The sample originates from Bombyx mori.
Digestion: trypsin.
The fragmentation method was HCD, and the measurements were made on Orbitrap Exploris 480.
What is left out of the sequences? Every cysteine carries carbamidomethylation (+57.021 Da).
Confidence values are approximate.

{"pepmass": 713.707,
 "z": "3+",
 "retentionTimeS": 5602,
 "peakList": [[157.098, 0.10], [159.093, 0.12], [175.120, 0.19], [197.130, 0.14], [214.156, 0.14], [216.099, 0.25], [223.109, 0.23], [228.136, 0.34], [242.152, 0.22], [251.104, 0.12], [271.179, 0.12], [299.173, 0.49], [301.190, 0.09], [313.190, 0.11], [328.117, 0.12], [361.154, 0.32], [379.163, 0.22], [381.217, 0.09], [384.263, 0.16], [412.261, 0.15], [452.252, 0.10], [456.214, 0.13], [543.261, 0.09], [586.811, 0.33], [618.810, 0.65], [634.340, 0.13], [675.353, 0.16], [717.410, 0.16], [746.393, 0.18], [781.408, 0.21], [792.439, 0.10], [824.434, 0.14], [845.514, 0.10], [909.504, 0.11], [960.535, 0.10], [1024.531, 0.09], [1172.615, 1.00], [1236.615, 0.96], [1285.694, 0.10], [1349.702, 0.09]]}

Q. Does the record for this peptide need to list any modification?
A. Yes. What should be reported: oxidation on M18.

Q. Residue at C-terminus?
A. Residue: arginine (R).

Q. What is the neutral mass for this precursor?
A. Take the m/z, subtract 1.00728, multiply what remains by 3, and you get 2138.099 Da.

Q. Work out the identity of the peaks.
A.
| m/z | ion |
|---|---|
| 1172.615 | y10-64 |
| 1236.615 | y10 |
| 618.810 | y10^2+ |
| 299.173 | int(QLG) |
| 228.136 | int(GVA) |
| 586.811 | y10-64^2+ |
| 361.154 | b3-18 |
| 216.099 | int(SQ) |
| 223.109 | a2 |
| 379.163 | b3 |
| 242.152 | int(QL) |
| 781.408 | y6 |
| 175.120 | y1 |
| 746.393 | y13^2+ |
| 675.353 | y11^2+ |
| 717.410 | y6-64 |
| 214.156 | int(QL-28) |
| 824.434 | y15^2+ |
| 634.340 | y5 |
| 456.214 | int(PDDK) |
| 251.104 | b2 |
| 328.117 | int(PDD) |
| 909.504 | y7 |
| 313.190 | int(QAL) |
| 792.439 | y15-64^2+ |
| 1285.694 | y11-64 |
| 960.535 | y8-64 |
| 157.098 | int(GV) |
| 1024.531 | y8 |
| 1349.702 | y11 |

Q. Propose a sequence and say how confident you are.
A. YSQLGVAALPDDKFQALM[Oxidation]R
Est. probability: 99%

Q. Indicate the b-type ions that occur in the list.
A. b2 and b3.

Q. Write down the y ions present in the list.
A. y1, y5, y6, y7, y8, y10, y11, y13 and y15.

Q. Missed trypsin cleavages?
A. Yes: after K13 (1 in all).